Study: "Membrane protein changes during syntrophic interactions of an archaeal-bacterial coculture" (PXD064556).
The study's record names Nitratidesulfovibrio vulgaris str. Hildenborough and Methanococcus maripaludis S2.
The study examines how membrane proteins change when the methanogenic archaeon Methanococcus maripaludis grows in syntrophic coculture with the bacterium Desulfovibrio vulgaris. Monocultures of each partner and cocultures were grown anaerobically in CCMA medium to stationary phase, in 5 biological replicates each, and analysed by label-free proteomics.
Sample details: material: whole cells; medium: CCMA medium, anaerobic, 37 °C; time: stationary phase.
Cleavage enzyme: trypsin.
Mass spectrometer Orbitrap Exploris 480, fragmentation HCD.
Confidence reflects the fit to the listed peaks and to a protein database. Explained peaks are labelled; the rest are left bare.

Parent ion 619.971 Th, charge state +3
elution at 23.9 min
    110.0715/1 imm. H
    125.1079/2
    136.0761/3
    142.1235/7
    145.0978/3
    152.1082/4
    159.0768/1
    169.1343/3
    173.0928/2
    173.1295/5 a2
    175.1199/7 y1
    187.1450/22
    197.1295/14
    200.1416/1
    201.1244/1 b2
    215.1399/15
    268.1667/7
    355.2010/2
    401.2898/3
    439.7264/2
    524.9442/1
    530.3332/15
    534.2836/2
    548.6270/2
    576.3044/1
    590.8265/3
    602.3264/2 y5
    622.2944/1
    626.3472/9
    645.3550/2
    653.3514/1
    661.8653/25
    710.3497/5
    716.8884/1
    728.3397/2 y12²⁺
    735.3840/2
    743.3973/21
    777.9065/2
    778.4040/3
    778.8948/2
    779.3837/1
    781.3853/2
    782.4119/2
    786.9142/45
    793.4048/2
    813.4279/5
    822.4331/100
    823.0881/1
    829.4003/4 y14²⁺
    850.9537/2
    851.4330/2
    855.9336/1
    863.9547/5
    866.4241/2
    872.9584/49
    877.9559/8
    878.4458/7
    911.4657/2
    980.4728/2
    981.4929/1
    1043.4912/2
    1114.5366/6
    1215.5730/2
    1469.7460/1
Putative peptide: SLTTDTEEEHIEANLR - more likely than not, 70%; or LLEHMNAGNPASTFEAR - less likely, 15%; or other - less likely, 15%
Neutral mass: 1856.891 Da
Likely co-fragmented peptide: LTASYAALREHDELLR [z=3] - 215.14 b2; 401.29 y3; 530.33 y4; 645.36 y5; 911.47 y7